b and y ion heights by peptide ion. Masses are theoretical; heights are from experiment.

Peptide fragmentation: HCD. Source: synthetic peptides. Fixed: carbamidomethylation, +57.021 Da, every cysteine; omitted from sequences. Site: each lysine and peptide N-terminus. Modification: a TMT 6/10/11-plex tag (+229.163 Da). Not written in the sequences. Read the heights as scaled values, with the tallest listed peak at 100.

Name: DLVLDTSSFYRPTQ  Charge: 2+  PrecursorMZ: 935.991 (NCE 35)
1. 147.076|9 (y1)
2. 248.124|9 (y2)
3. 345.197|100 (b1)
4. 458.281|86 (b2)
5. 501.278|7 (y4)
6. 557.350|81 (b3)
7. 664.341|7 (y5)
8. 670.434|27 (b4)
9. 763.896|36 (y13++)
10. 785.461|79 (b5)
11. 811.410|6 (y6)
12. 812.433|3 (b12++)
13. 862.956|7 (b13++)
14. 886.508|8 (b6)
15. 898.442|8 (y7)
16. 973.540|6 (b7)
17. 985.474|13 (y8)
18. 1060.572|10 (b8)
19. 1086.521|76 (y9)
20. 1201.548|27 (y10)
21. 1207.641|7 (b9)
22. 1314.632|40 (y11)
23. 1370.704|6 (b10)
24. 1413.701|20 (y12)
25. 1526.785|18 (y13)

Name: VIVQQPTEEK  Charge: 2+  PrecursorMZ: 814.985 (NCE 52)
1. 329.239|100 (b1)
2. 376.276|9 (y1)
3. 442.323|36 (b2)
4. 505.318|3 (y2)
5. 541.391|9 (b3)
6. 634.361|1 (y3)
7. 669.450|2 (b4)
8. 832.461|1 (y5)

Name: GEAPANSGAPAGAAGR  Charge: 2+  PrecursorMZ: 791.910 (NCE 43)
1. 175.119|22 (y1)
2. 232.140|6 (y2)
3. 287.192|25 (b1)
4. 303.178|6 (y3)
5. 374.215|6 (y4)
6. 416.234|100 (b2)
7. 431.236|10 (y5)
8. 487.271|53 (b3)
9. 502.273|4 (y6)
10. 584.324|8 (b4)
11. 599.326|26 (y7)
12. 655.361|15 (b5)
13. 670.363|6 (y8)
14. 727.385|12 (y9)
15. 769.404|11 (b6)
16. 814.417|10 (y10)
17. 856.436|6 (b7)
18. 913.458|14 (b8)
19. 928.460|8 (y11)
20. 984.495|17 (b9)
21. 999.497|6 (y12)
22. 1096.549|28 (y13)
23. 1167.587|13 (y14)
24. 1296.629|2 (y15)
25. 1408.702|5 (b15)

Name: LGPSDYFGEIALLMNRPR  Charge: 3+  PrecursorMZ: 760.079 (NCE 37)
1. 175.119|29 (y1)
2. 272.172|35 (y2)
3. 343.254|53 (b1)
4. 393.724|6 (y6++)
5. 400.276|65 (b2)
6. 428.273|6 (y3)
7. 485.784|12 (y8++)
8. 542.316|29 (y4)
9. 673.356|24 (y5)
10. 699.387|100 (b5)
11. 708.893|6 (y12++)
12. 786.440|24 (y6)
13. 790.424|53 (y13++)
14. 862.451|59 (b6)
15. 899.524|24 (y7)
16. 939.980|12 (y16++)
17. 968.491|47 (y17++)
18. 970.561|29 (y8)
19. 1004.032|6 (b16++)
20. 1009.519|18 (b7)
21. 1052.559|18 (b17++)
22. 1066.541|24 (b8)
23. 1083.646|6 (y9)
24. 1195.583|65 (b9)
25. 1269.710|12 (y11)

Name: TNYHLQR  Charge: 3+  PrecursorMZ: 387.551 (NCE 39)
1. 175.119|90 (y1)
2. 277.164|21 (y4++)
3. 303.178|35 (y2)
4. 331.218|35 (b1)
5. 373.195|5 (b4++)
6. 416.262|82 (y3)
7. 445.261|100 (b2)
8. 553.320|29 (y4)
9. 608.324|37 (b3)
10. 716.384|5 (y5)

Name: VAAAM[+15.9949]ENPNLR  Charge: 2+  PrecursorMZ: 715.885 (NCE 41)
1. 175.119|100 (y1)
2. 288.203|12 (y2)
3. 329.239|76 (b1)
4. 400.276|62 (b2)
5. 402.246|2 (y3)
6. 471.313|54 (b3)
7. 499.299|40 (y4)
8. 542.350|66 (b4)
9. 613.342|54 (y5)
10. 689.385|7 (b5)
11. 742.384|19 (y6)
12. 818.428|7 (b6)
13. 932.471|5 (b7)

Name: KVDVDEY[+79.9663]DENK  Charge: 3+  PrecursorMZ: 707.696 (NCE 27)
1. 294.218|6 (b1++)
2. 343.752|10 (b2++)
3. 376.276|9 (y1)
4. 401.265|100 (b3++)
5. 450.800|25 (b4++)
6. 490.319|13 (y2)
7. 508.313|97 (b5++)
8. 553.734|2 (y6++)
9. 572.834|23 (b6++)
10. 619.361|24 (y3)
11. 694.349|18 (b7++)
12. 734.388|10 (y4)
13. 751.863|43 (b8++)
14. 816.384|16 (b9++)
15. 873.405|6 (b10++)
16. 977.418|7 (y5)
17. 1106.460|15 (y6)
18. 1320.556|15 (y8)

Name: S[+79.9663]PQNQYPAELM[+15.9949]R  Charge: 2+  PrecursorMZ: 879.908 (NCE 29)
1. 175.119|18 (y1)
2. 322.154|2 (y2)
3. 397.169|100 (b1)
4. 435.238|8 (y3)
5. 622.280|6 (b3)
6. 681.827|1 (y11++)
7. 732.371|13 (y6)
8. 736.323|7 (b4)
9. 864.381|9 (b5)
10. 895.434|5 (y7)
11. 1023.493|2 (y8)
12. 1027.445|12 (b6)
13. 1137.536|3 (y9)
14. 1195.535|1 (b8)
15. 1324.577|3 (b9)
16. 1362.647|13 (y11)

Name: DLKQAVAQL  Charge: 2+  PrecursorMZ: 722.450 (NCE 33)
1. 260.160|7 (y2)
2. 331.198|3 (y3)
3. 345.197|15 (b1)
4. 472.302|17 (b4++)
5. 507.821|61 (b5++)
6. 557.355|100 (b6++)
7. 592.874|84 (b7++)
8. 656.903|93 (b8++)
9. 815.539|4 (b3)
10. 943.598|4 (b4)
11. 986.620|4 (y7)
12. 1014.635|6 (b5)
13. 1099.704|4 (y8)
14. 1113.703|7 (b6)
15. 1184.740|7 (b7)

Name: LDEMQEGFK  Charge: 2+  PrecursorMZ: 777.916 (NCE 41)
1. 343.254|32 (b1)
2. 376.276|51 (y1)
3. 458.281|100 (b2)
4. 523.344|12 (y2)
5. 580.366|40 (y3)
6. 587.324|72 (b3)
7. 709.408|19 (y4)
8. 718.364|35 (b4)
9. 837.467|11 (y5)
10. 846.423|34 (b5)
11. 968.507|6 (y6)
12. 975.465|19 (b6)
13. 1032.487|13 (b7)
14. 1097.550|7 (y7)
15. 1212.577|5 (y8)